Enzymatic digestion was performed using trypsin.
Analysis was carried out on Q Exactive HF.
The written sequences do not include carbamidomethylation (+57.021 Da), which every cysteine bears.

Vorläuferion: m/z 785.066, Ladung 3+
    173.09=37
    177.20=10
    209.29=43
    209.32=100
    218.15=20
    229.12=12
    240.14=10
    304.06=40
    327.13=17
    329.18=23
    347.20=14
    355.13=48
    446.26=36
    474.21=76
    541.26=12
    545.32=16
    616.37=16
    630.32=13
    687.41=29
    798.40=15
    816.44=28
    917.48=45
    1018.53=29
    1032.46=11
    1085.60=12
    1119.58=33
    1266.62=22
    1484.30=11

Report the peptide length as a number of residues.
A total of 24 residues.

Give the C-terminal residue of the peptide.
K, that is, lysine.

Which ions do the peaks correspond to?
218.15 y2 +AK
347.20 y3 +E
446.26 y4 +V
545.32 y5 +V
616.37 y6 +A
687.41 y7 +A
816.44 y8 +E
917.48 y9 +T
1018.53 y10 +T
1119.58 y11 +T
1266.62 y12 +M(+15.99)
173.09 b2 +TA
630.32 b7
329.18 y3-18
541.26 b6-18
798.40 b9-18
229.12 internal-VE

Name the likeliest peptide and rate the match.
- TALSDAASVASLM(+15.99)TTTEAAVVEAK (prob. 0.99)

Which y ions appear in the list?
y2, y3, y4, y5, y6, y7, y8, y9, y10, y11 and y12.

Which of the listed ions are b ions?
b2 and b7.

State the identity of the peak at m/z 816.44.
m/z 816.44: y8, the last 8 residues (EAAVVEAK), charge 1+.